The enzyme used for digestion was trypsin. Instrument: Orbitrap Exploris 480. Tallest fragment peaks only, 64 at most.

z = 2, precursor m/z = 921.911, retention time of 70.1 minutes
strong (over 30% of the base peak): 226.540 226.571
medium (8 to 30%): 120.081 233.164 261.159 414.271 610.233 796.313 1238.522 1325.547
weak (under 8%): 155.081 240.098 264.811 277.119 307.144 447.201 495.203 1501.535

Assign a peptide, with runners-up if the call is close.
IFEQSTNNIWDGMC[+57.0215]K
Reliability: 99%

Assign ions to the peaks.
Imm-F	120.08
a2	233.16
b2	261.16
y2	307.14
y4	495.20
y5	610.23
y6	796.31
y10	1238.52
y11	1325.55

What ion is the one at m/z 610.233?
Peak at m/z 610.233, assigned y5: the last 5 residues (DGMCK), charge 1+.